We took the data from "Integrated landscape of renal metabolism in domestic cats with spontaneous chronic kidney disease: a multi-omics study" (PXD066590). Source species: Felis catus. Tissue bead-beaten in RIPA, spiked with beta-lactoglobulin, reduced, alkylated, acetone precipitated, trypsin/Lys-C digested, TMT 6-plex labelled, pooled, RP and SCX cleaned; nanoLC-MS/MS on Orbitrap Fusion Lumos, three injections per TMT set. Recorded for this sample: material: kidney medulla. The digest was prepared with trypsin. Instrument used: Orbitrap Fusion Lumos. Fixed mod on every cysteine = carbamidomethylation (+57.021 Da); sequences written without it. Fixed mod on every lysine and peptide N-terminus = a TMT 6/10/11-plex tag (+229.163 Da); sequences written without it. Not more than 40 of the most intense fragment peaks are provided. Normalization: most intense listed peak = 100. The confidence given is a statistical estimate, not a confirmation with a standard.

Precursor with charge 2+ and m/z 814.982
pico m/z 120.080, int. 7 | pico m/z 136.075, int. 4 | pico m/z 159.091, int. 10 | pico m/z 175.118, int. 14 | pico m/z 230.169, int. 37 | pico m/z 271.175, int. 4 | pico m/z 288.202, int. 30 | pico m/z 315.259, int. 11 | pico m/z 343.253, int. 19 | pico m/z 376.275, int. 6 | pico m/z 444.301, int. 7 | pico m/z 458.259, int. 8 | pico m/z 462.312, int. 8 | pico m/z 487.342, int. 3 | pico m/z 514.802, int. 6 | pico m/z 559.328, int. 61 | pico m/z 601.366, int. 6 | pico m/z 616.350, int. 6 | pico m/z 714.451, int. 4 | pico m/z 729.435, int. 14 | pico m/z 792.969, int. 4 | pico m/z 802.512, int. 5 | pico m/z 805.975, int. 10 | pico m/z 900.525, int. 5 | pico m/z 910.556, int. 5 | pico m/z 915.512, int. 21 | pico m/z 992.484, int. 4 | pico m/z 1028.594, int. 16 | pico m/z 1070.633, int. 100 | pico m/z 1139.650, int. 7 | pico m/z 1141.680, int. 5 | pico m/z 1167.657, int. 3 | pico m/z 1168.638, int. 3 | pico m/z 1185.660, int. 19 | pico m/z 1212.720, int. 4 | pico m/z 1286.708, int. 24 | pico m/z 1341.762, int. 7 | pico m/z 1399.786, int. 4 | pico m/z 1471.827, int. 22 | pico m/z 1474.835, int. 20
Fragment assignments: 175.118 [y1 +R], 288.202 [y2 +L], 601.366 [y5 +LAE], 714.451 [y6 +I], 900.525 [y7 +W], 1070.633 [y9 +GI], 1185.660 [y10 +N(+0.98)], 1286.708 [y11 +T], 343.253 [b1 +L], 444.301 [b2 +T], 559.328 [b3 +N(+0.98)], 616.350 [b4 +G], 729.435 [b5 +I], 915.512 [b6 +W], 1028.594 [b7 +I], 1141.680 [b8 +L], 1212.720 [b9 +A], 1341.762 [b10 +E], 271.175 [y2-NH3], 1167.657 [y10-H2O], 1168.638 [y10-NH3], 315.259 [a1], 805.975 [precursor-H2O++], 159.091 [W immonium], 230.169 [intact tag]
Proposed peptide: LTN(+0.98)GIWILAELR 99%
Calculated monoisotopic mass: 1627.9500 Da
Matched intensity: 79%
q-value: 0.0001
From protein: AP complex subunit beta (AP2B1, A0ABI7YT77)
Residues: 907-918
Species: Felis catus
Measured neutral mass: 1627.949 Da
Residues the ladder does not order: none